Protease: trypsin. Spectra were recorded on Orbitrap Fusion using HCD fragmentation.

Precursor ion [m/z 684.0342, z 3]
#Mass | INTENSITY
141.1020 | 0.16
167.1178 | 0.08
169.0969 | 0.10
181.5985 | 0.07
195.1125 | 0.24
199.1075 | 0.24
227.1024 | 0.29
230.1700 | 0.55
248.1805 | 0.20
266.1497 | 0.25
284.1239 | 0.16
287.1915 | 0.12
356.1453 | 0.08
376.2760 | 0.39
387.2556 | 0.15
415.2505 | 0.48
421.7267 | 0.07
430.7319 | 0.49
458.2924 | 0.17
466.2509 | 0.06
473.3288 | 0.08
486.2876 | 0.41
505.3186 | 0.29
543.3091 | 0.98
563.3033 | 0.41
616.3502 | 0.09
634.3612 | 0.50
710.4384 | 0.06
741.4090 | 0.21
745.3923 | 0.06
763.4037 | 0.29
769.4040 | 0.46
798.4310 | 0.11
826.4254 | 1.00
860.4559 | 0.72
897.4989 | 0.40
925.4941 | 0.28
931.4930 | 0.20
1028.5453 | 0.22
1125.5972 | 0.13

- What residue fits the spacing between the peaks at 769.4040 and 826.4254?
  Gap: 57.0214 | Match: glycine (G) | Residue mass: 57.0215

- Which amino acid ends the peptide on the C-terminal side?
  K, that is, lysine.

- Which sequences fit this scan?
  [+229.1629]-GQAGPEGVPPAPEEEK[+229.1629] (confidence 0.99)

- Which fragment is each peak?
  [(376.28, "y1"), (505.32, "y2"), (634.36, "y3"), (763.40, "y4"), (860.46, "y5"), (430.73, "y5++"), (931.49, "y6"), (466.25, "y6++"), (1028.55, "y7"), (1125.60, "y8"), (563.30, "y8++"), (287.19, "b1"), (415.25, "b2"), (486.29, "b3"), (543.31, "b4"), (769.40, "b6"), (826.43, "b7"), (925.49, "b8"), (616.35, "y3-H2O"), (745.39, "y4-H2O"), (421.73, "y5-H2O++"), (387.26, "a2"), (458.29, "a3"), (741.41, "a6"), (798.43, "a7"), (897.50, "a8"), (141.10, "internal-PA-CO"), (167.12, "internal-PP-CO"), (169.10, "internal-PA"), (195.11, "internal-PP"), (199.11, "internal-PE-CO"), (227.10, "internal-PE"), (266.15, "internal-PPA"), (284.12, "internal-GPE"), (356.15, "internal-PEE"), (230.17, "whole tag")]

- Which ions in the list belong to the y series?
  y1, y2, y3, y4, y5, y6, y7 and y8.

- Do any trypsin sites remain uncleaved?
  There are none.